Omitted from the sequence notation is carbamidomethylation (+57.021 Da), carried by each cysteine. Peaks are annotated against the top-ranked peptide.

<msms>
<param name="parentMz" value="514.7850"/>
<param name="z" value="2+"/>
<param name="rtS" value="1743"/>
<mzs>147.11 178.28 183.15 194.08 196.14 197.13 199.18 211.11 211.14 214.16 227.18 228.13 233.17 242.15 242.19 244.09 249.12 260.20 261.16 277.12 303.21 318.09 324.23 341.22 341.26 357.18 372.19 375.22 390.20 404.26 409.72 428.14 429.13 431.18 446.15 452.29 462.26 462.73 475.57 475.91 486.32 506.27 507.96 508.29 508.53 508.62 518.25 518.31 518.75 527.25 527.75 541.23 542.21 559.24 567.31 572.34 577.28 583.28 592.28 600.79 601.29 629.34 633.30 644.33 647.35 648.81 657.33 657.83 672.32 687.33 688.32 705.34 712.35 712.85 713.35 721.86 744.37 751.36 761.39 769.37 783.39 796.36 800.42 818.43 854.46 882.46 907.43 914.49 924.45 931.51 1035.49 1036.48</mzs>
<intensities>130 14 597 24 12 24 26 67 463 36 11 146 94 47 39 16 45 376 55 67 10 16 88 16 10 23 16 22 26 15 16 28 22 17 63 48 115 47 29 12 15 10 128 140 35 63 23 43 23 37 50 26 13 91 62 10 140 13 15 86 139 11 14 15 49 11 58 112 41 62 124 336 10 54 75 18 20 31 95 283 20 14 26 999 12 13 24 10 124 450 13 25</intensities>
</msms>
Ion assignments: 147.11 (y1 +K), 260.20 (y2 +L), 375.22 (y3 +D), 462.26 (y4 +S), 577.28 (y5 +D), 705.34 (y6 +Q), 818.43 (y7 +I), 409.72 (y7++), 931.51 (y8 +L), 211.14 (b2 +PL), 324.23 (b3 +I), 452.29 (b4 +Q), 567.31 (b5 +D), 769.37 (b7 +SD), 882.46 (b8 +L), 242.19 (y2-H2O), 687.33 (y6-H2O), 688.32 (y6-NH3), 800.42 (y7-H2O), 914.49 (y8-NH3), 751.36 (b7-H2O), 183.15 (a2), 854.46 (a8), 506.27 (precursor-NH3++), 199.18 (int LI-CO), 214.16 (int IQ-CO), 227.18 (int LI), 242.15 (int IQ), 244.09 (int QD), 318.09 (int DSD), 357.18 (int IQD), 431.18 (int DSDL), 446.15 (int QDSD)
Best hit: PLIQDSDLK
Certainty: 99%
PTMs: none; Formula: C45H77N11O16; Calculated mass: 1027.5550 Da; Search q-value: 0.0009; Species: Homo sapiens; Order taken from the database: none

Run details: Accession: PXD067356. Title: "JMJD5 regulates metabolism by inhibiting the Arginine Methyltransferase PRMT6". Organisms in this study: Homo sapiens and Mus musculus. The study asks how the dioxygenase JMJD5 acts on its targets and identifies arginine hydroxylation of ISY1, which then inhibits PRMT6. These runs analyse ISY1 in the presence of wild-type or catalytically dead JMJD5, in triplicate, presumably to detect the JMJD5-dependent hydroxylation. The sample: genotype: JMJD5 wild type. Protease: trypsin. MS instrument: Orbitrap Fusion Lumos | fragmentation: HCD.